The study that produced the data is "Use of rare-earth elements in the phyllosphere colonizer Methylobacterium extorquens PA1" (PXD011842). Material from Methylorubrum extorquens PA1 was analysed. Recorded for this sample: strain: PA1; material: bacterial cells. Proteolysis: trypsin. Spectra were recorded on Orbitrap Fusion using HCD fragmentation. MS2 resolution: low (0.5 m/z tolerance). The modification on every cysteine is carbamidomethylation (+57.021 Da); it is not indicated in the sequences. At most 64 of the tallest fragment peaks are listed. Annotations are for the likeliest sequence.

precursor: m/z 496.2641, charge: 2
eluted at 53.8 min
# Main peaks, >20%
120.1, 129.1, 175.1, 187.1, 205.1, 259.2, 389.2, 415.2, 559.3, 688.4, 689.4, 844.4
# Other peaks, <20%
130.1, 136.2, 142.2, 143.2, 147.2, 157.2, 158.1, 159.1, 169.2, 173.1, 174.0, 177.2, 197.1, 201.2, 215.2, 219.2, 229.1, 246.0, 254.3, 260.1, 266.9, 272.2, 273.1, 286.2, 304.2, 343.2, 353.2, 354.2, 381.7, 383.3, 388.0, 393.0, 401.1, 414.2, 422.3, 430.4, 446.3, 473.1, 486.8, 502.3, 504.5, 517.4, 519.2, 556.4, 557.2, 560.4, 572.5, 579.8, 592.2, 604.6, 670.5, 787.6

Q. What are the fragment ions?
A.
ion	m/z
y1	175.1
y3	389.2
y4	502.3
y5	559.3
y6	688.4
y7	787.6
y8	844.4
b2	205.1
b3	304.2
b2-18	187.1
b3-18	286.2
b4-18	415.2
y5 13C	560.4
y6 13C	689.4

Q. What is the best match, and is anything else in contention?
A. FGVEGIVDR, confident

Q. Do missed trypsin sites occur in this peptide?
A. Zero missed sites.